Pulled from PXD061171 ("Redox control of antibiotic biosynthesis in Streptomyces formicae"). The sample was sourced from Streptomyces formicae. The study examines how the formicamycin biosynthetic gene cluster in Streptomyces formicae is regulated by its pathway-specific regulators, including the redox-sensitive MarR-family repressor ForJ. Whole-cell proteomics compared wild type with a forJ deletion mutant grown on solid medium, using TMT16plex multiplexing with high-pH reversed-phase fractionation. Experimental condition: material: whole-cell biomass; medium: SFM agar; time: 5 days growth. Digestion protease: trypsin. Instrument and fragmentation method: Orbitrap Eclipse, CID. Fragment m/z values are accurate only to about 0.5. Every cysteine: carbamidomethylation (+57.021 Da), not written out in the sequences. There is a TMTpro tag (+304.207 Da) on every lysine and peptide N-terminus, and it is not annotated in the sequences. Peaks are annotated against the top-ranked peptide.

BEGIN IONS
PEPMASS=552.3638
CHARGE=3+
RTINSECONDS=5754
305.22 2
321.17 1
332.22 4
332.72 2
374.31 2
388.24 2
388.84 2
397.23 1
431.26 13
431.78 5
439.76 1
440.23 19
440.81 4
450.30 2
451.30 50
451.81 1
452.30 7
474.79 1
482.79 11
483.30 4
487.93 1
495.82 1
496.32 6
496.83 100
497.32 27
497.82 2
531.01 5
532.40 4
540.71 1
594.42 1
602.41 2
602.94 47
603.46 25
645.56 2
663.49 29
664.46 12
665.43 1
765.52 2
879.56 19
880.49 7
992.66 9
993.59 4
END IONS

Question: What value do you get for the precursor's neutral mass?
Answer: The expression (m/z − 1.00728) × 3 evaluates to 1654.070 Da.

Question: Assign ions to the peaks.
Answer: 332.22 -> y3²⁺ | 374.31 -> b4-H2O²⁺ | 431.26 -> b5-H2O²⁺ | 440.23 -> b5²⁺ | 451.30 -> y1 | 496.32 -> y6²⁺ | 532.40 -> y2-H2O | 663.49 -> y3 | 765.52 -> b4 | 879.56 -> b5 | 880.49 -> b5 isotope | 992.66 -> b6 | 993.59 -> b6 isotope

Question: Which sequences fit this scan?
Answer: FVITNIIVK, 99%

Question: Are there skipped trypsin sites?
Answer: No.

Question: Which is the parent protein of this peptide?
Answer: ABC-type probable sulfate transporter, periplasmic binding protein (KY5_6340c, A0A291QIH2), residues 241 to 249.

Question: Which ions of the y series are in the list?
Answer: y1, y3 and y6.